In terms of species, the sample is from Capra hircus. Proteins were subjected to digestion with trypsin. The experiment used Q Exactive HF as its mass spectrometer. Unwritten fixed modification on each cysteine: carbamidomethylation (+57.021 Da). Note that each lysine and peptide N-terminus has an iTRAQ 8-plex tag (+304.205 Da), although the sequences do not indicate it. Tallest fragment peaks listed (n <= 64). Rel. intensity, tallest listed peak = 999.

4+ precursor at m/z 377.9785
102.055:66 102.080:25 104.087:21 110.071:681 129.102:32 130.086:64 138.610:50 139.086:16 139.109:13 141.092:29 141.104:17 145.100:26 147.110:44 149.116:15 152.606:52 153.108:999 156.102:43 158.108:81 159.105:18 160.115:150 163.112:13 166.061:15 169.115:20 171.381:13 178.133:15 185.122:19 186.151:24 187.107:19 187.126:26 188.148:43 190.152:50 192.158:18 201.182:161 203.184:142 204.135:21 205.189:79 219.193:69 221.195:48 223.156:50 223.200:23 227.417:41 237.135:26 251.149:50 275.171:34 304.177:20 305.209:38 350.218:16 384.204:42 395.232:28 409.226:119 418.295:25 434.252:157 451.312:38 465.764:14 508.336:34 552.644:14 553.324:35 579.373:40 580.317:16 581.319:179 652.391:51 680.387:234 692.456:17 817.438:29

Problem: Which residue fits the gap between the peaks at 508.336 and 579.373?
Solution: They sit 71.037 apart, and that matches alanine (A) (residue mass 71.037).

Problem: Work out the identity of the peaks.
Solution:
451.31 → y1 +K
508.34 → y2 +G
579.37 → y3 +A
692.46 → y4 +L
434.25 → b1 +E
581.32 → b2 +F
680.39 → b3 +V
817.44 → b4 +H
409.23 → b4^2
465.76 → b5^2 +L
553.32 → a2
652.39 → a3
350.22 → internal-VHL
102.06 → imm. E
110.07 → imm. H
305.21 → intact tag

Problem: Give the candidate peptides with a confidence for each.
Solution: EFVHLAGK 0.99

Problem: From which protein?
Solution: Glucocorticoid modulatory element binding protein 2 (GMEB2, A0A452E394), residues 129 to 136; the same sequence is also encoded elsewhere (other genes: 1).